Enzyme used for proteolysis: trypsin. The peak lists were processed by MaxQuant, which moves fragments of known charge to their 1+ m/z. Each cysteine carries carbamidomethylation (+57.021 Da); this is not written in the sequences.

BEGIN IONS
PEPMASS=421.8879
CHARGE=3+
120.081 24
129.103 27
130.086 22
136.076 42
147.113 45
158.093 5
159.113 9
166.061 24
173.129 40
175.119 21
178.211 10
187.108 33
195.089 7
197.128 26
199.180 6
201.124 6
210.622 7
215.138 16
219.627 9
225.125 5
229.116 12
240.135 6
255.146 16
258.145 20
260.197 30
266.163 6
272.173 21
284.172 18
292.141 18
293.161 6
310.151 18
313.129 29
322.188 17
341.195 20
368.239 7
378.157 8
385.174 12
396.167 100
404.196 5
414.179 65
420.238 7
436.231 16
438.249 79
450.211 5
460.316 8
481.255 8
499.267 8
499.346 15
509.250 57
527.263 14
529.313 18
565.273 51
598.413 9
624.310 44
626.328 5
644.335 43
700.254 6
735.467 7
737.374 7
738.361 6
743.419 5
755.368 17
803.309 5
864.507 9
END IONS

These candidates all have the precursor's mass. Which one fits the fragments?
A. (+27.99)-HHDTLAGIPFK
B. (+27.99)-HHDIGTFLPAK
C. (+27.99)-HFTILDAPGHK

C, (+27.99)-HFTILDAPGHK. Matches (b and y ions) = 2 for A, 2 for B and 12 for C.

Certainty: 90%
Fragment assignments: 396.167 = b3-H2O, 438.249 = y4, 414.179 = b3, 509.250 = b4-H2O, 147.113 = y1, 624.310 = y6, 313.129 = b2, 129.103 = y1-H2O, 197.128 = int(TI-H2O), 166.061 = b1, 120.081 = imm(F), 130.086 = y1-NH3, 341.195 = y3, 284.172 = y2, 292.141 = int(PGH), 755.368 = b6, 215.138 = int(TI), 255.146 = y5^2, 527.263 = b4, 229.116 = int(LD), 219.627 = y4^2, 499.267 = a4, 420.238 = y4-H2O, 195.089 = int(GH), 266.163 = y2-H2O, 201.124 = int(LD-CO)